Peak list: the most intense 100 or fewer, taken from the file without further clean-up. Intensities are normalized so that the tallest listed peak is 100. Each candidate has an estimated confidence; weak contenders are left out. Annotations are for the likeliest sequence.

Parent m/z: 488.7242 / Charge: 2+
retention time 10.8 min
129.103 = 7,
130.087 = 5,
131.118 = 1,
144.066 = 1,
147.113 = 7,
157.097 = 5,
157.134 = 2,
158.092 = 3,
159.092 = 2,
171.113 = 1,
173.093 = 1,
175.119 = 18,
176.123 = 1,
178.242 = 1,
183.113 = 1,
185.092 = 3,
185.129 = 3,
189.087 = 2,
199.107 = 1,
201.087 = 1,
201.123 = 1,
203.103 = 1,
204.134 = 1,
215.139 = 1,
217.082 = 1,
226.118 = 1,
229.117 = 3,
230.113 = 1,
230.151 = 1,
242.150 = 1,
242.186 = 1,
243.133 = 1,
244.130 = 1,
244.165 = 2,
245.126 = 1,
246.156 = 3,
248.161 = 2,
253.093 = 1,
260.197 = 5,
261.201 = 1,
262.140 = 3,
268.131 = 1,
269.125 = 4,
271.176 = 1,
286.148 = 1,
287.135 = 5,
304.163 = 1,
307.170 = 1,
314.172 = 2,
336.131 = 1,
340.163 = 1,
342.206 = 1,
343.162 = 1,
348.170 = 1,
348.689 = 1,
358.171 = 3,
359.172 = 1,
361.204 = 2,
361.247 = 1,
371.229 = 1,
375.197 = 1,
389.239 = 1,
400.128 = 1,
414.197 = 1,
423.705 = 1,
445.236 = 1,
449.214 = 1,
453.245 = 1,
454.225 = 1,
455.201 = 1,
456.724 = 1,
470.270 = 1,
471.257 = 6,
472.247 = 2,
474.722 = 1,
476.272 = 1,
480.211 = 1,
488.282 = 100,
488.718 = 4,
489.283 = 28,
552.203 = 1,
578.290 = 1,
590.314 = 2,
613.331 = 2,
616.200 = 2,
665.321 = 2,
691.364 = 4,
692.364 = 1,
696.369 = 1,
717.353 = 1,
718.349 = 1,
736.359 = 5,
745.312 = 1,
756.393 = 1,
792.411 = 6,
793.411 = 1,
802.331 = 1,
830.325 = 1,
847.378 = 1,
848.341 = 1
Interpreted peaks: 147.113 (y1); 248.161 (y2); 361.247 (y3); 476.272 (y4); 613.331 (y5); 307.170 (y5++); 217.082 (b2); 616.200 (b5); 830.325 (b7); 129.103 (y1-H2O); 130.087 (y1-NH3); 230.151 (y2-H2O); 696.369 (y6-CH4SO); 552.203 (b5-CH4SO); 189.087 (a2); 456.724 (precursor-CH4SO++); 480.211 (precursor-NH3++)
Suggested sequence: DTM[Oxidation]HDLTK
Match confidence: 90%
PTMs: oxidation on M3
Calculated monoisotopic mass: 975.4331 Da
Precursor error: +0.7 ppm
Bond coverage: 6 of 7
Protein's organism: Moorella thermoacetica
Residues the ladder does not order: D1-T2

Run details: Sample from Moorella thermoacetica ATCC 39073. The sample: strain: ATCC 39073. Proteolytic enzyme: trypsin. How were the spectra acquired? On Orbitrap Fusion Lumos, using HCD.